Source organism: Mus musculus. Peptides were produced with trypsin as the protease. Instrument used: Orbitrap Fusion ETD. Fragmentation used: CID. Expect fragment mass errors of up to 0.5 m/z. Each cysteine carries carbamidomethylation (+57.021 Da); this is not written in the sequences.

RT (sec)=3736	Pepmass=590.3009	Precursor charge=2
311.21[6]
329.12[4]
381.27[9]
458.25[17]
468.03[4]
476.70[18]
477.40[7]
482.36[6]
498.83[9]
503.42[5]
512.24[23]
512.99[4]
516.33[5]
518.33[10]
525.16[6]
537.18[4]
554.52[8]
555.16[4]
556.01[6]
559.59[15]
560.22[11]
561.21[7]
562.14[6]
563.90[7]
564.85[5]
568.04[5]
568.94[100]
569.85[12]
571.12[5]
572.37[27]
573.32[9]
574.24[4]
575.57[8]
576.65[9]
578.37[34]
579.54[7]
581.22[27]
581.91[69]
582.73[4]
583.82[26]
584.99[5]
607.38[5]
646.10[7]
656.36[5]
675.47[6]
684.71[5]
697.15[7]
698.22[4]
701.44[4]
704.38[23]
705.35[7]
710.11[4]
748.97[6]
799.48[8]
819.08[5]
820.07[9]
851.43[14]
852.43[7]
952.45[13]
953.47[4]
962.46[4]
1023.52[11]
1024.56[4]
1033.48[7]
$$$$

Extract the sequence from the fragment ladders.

Precursor: m/z 590.3009; charge: 2+; neutral mass: 1178.587 Da.

From a start of water plus a proton (19.018), the y ions read from the C-terminal end:
y? 381.27: +362.25 = a stretch that the mass alone does not identify
y? 518.33: +137.06 = H
y? 704.38: +186.05 = W
y? 851.43: +147.05 = F
y? 952.45: +101.02 = T
y? 1023.52: +71.07 = A
Subtract the last y ion from the whole peptide (MH+): 156.07 = a gap (could be R, or G + V, in either order)

b series read N-terminus first; origin at a proton (1.007):
b? 329.12: +328.11 = a stretch that the mass alone does not identify
b? 799.48: +470.36 = a stretch that the mass alone does not identify
b? 962.46: +162.98 = Y
b? 1033.48: +71.02 = A
End of the b ladder to MH+ - H2O: 128.10 = K/Q

Reading, N- to C-terminus: [gap 156.07]ATFWHYA(K/Q) (unresolved stretches are given as masses).

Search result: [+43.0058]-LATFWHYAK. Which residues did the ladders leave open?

[+43.0058]-L accounts for the 156.07 gap (calc. 156.090).
Total: 1178.587 Da calculated, 1178.587 Da from the precursor.

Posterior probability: 0.85
Marked peaks: 381.27 (y_3), 518.33 (y_4), 704.38 (y_5), 851.43 (y_6), 952.45 (y_7), 476.70 (y_7++), 1023.52 (y_8), 512.24 (y_8++), 329.12 (b_3), 799.48 (b_6), 962.46 (b_7), 1033.48 (b_8), 311.21 (b_3-H2O), 458.25 (b_4-H2O), 581.22 (p-H2O++), 705.35 (y_5 iso1), 852.43 (y_6 iso1), 953.47 (y_7 iso1), 1024.56 (y_8 iso1)